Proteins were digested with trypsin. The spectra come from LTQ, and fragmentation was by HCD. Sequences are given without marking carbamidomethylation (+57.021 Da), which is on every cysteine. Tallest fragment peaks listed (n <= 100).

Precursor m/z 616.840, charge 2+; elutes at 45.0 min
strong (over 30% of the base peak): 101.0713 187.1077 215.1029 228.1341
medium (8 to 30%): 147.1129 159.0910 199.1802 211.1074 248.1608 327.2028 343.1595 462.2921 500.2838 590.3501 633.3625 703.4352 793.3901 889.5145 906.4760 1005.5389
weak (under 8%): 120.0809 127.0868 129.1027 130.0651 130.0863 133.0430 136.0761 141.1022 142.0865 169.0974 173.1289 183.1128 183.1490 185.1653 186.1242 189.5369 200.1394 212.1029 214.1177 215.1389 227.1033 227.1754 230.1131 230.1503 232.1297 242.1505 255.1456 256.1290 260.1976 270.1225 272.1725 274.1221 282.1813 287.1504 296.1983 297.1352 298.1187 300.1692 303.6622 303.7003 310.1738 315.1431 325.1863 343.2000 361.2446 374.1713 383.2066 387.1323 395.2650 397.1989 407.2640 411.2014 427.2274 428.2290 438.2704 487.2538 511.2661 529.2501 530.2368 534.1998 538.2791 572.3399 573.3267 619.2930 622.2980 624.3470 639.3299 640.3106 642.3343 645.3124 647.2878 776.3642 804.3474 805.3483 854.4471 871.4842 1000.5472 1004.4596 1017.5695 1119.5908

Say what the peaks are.
imm. F	120.0809
y1-H2O	129.1027
y1-NH3	130.0863
imm. C(cam)	133.0430
y1	147.1129
a2	200.1394
b2-NH3	211.1074
b2	228.1341
y2	260.1976
b3-NH3	310.1738
b3	327.2028
internal PEF	374.1713
internal CPE	387.1323
y6^2+	397.1989
y3	407.2640
internal PEFI	487.2538
internal CPEF	534.1998
y5	633.3625
y6-NH3	776.3642
y6	793.3901
y7	906.4760
y8	1005.5389
y9	1119.5908

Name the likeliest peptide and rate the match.
1. INVLCPEFIK, 0.99
Probably mixed in: DVQWLQTITK (2+, m/z 616.34): b2 215.1029, y2 248.1608, b3 343.1595, y3 361.2446, y4 462.2921, y5 590.3501, y6 703.4352, y7 889.5145, y8 1017.5695